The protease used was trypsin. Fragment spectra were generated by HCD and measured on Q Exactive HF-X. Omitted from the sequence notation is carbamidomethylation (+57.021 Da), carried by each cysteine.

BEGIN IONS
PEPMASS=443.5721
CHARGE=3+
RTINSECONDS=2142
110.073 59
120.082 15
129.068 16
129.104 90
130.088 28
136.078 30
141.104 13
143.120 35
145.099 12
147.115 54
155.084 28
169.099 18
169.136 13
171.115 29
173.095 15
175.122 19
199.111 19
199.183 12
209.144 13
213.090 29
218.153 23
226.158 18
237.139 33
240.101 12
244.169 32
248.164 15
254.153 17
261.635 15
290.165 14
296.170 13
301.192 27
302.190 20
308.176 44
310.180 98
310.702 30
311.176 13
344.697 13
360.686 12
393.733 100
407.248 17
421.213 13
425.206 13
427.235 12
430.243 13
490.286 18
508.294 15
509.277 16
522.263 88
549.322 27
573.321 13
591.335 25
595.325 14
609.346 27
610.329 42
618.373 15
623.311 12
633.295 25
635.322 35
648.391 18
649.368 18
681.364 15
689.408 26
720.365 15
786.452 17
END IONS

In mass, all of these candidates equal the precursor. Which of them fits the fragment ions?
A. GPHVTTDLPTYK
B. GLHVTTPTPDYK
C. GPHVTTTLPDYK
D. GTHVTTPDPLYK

Result: B, GLHVTTPTPDYK.

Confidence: almost certain, 99%
Ion assignments: 110.073: immonium H, 129.104: y1-H2O, 130.088: y1-NH3, 136.078: immonium Y, 143.120: a2, 147.115: y1, 171.115: b2, 261.635: y4 2+, 290.165: b3-H2O, 296.170: b6-H2O 2+, 308.176: b3, 310.180: y2, 344.697: b7-H2O 2+, 360.686: y6 2+, 407.248: b4, 425.206: y3, 490.286: b5-H2O, 508.294: b5, 522.263: y4, 591.335: b6-H2O, 609.346: b6, 623.311: y5, 720.365: y6